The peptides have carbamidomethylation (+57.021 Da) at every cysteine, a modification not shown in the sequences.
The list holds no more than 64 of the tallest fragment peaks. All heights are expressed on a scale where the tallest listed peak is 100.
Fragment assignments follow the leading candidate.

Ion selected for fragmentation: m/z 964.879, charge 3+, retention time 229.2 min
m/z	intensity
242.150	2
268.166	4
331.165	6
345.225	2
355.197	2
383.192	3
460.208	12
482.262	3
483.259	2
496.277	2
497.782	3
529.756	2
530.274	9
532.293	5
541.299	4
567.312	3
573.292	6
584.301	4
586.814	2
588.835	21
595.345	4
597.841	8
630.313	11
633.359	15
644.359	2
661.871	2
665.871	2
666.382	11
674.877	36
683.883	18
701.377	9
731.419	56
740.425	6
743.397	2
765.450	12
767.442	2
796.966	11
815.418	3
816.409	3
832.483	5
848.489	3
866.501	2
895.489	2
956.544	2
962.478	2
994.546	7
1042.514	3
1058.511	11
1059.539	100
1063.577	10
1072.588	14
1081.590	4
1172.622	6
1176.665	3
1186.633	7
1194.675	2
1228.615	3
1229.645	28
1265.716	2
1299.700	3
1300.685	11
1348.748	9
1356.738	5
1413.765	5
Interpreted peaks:
242.150	int(LAG)
268.166	b3
345.225	y3
355.197	a4
383.192	b4
482.262	b5
496.277	int(PADVL)
530.274	y10^2
567.312	int(PADVLA)
586.814	y11^2
595.345	b6
644.359	y6
666.382	b7
701.377	y7
765.450	b8
815.418	y8
848.489	b9-18
866.501	b9
962.478	y9
1042.514	y10-17
1059.539	y10
1063.577	b12-18
1081.590	b12
1172.622	y11
1176.665	b13-18
1194.675	b13
1229.645	y12
1265.716	b14
1300.685	y13
1348.748	y28^2
1413.765	y14
Candidates, best first: {"VPADVLAVTGASIATLLAGIPFNGPMAAVR": "85%"}
PTMs: none
Chemical formula: C131H218N34O37S
Share of listed intensity explained: 48%
Backbone bonds with an ion: 21 of 29
Precursor neutral mass: 2891.615 Da

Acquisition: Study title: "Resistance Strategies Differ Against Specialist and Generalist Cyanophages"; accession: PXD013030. Protein cleavage by trypsin. Fragmentation: HCD; instrument: Q Exactive.